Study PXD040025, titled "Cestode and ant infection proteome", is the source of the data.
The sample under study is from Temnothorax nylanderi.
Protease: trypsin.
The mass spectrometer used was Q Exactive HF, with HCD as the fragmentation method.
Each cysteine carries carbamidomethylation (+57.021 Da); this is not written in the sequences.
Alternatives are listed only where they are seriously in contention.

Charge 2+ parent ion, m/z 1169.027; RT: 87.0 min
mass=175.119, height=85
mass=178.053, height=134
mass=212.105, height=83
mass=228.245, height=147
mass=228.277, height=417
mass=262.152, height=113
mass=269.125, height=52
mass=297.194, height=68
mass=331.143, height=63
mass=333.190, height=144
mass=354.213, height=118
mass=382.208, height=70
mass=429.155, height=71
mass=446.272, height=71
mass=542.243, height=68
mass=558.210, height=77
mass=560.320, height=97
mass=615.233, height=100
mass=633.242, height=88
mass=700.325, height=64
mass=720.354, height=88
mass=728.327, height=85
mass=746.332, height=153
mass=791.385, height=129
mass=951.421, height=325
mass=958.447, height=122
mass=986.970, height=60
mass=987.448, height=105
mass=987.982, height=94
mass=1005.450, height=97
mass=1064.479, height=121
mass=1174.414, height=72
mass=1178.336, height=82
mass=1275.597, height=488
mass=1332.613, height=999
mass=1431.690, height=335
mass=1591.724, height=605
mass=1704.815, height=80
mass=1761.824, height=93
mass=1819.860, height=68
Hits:
  FGCGPGGICVGPNICACNLASR	very high
Modified residues: only the fixed ones; Chemical formula: C95H153N31O30S4; Monoisotopic mass: 2336.0282 Da; Observed mass: 2336.039 Da; Stretches of unproven order: F1-C3, P5-G6, P12-N13
Fragment ions:
m/z 175.119: y1
m/z 212.105: internal-PN
m/z 262.152: y2
m/z 269.125: internal-GPN
m/z 331.143: internal-GIC
m/z 333.190: y3
m/z 382.208: internal-GPNI
m/z 446.272: y4
m/z 558.210: b6-H2O
m/z 560.320: y5
m/z 615.233: b7-H2O
m/z 633.242: b7
m/z 720.354: y6
m/z 728.327: b8-H2O
m/z 746.332: b8
m/z 791.385: y7
m/z 951.421: y8
m/z 958.447: y18++
m/z 986.970: y19++
m/z 1064.479: y9
m/z 1275.597: y11
m/z 1332.613: y12
m/z 1431.690: y13
m/z 1591.724: y14
m/z 1704.815: y15
m/z 1761.824: y16